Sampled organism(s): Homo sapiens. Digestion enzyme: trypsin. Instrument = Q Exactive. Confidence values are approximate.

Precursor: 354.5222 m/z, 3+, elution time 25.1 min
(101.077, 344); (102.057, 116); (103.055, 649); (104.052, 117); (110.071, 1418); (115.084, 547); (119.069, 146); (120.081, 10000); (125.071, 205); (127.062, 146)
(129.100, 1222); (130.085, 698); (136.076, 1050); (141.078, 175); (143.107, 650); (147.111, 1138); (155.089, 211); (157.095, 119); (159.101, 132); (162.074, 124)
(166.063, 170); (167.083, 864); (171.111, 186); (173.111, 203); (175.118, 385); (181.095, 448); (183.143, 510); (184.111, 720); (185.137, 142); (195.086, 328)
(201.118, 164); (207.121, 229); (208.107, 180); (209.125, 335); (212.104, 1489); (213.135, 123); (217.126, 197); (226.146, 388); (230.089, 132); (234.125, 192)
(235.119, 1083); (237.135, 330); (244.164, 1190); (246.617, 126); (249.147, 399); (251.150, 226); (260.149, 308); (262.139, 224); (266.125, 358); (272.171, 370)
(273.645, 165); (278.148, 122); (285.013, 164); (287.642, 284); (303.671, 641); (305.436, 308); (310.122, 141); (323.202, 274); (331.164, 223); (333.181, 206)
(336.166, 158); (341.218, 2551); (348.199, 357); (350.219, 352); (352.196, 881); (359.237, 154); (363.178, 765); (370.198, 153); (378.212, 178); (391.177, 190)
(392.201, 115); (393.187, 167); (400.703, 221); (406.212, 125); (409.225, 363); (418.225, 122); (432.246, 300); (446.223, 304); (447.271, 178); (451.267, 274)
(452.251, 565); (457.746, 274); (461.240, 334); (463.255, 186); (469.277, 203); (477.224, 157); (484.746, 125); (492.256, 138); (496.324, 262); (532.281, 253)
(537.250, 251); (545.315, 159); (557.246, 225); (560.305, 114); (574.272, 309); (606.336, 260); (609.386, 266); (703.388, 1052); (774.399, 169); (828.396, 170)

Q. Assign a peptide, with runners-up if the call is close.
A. FPNPHQPPK (99%)

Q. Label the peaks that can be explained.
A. imm F (120.081); y3 (341.218); internal PN (212.104); imm H (110.071); y2 (244.164); y1 (147.111); internal PH (235.119); y6 (703.388); y6 2+ (352.196); internal PHQ (363.178); y1-NH3 (130.085); y5 2+ (303.671); y4-NH3 (452.251); y7 2+ (409.225); internal HQ (266.125); internal PNPHQ (574.272); y8 2+ (457.746); y4-H2O (451.267); y5 (606.336); y4 (469.277); y3 2+ (171.111); internal NPHQ (477.224)

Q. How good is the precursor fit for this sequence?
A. Calc. m/z 354.5224, error -0.6 ppm.

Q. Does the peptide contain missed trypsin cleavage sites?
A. None.

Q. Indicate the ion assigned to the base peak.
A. At m/z 120.081 the ion is imm F, which denotes the immonium ion of phenylalanine.